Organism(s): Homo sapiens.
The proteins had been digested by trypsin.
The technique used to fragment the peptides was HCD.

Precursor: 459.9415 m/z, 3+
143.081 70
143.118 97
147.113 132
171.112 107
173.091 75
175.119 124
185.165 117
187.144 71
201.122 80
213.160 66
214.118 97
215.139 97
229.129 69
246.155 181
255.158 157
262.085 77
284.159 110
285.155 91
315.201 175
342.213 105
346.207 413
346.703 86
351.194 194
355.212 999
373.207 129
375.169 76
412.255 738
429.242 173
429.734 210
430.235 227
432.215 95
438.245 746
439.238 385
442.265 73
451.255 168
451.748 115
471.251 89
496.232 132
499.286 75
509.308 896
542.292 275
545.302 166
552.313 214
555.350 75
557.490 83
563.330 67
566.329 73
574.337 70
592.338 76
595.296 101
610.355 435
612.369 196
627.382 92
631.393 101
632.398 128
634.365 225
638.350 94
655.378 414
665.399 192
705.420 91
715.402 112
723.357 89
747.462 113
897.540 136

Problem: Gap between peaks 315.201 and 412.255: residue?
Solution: The observed gap, 97.054, agrees with the residue mass of proline (P), 97.053.

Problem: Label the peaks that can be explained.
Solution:
| m/z | ion |
|---|---|
| 509.308 | y5 |
| 412.255 | y4 |
| 610.355 | y6 |
| 655.378 | b6 |
| 346.207 | y10^3 |
| 542.292 | b5 |
| 315.201 | y3 |
| 255.158 | y5^2 |
| 147.113 | y1 |
| 342.213 | b3 |
| 638.350 | b6-NH3 |
| 627.382 | a6 |
| 471.251 | b4 |
| 201.122 | y2-NH3 |
| 442.265 | int. KLEA |
| 229.129 | b2 |

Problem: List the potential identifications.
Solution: (carb)-GKLEAIITPPPAK
Match probability: 0.99